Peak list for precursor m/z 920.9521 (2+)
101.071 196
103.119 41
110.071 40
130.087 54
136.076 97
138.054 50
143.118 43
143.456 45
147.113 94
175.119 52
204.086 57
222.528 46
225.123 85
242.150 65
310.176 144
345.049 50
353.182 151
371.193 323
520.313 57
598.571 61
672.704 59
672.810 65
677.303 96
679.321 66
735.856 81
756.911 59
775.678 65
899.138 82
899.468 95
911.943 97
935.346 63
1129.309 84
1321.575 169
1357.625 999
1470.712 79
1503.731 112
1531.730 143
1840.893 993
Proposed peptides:
* ELQLPGC(+57.02)EVLC(+57.02)PLYK with a sodium ion in place of a proton (+21.982 Da); the site is not settled [40%]
* another sequence or form [60%]
Measured neutral mass: 1839.890 Da
What each peak is: 101.071 [immonium Q] | 130.087 [y1-NH3] | 136.076 [immonium Y] | 147.113 [y1] | 225.123 [b2-H2O] | 242.150 [int LQ] | 310.176 [y2] | 353.182 [b3-H2O] | 371.193 [b3] | 520.313 [y4] | 679.321 [y11(2+)] | 735.856 [y12(2+)] | 911.943 [precursor-H2O(2+)] | 1321.575 [b11] | 1357.625 [y11] | 1470.712 [y12] | 1503.731 [a13] | 1531.730 [b13] | 1840.893 [precursor]

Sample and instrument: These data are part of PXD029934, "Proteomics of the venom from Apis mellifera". The analysed material came from Apis mellifera. Recorded for this sample: material: crude venom. The proteins underwent trypsin digestion. For these measurements the instrument was Q Exactive HF-X.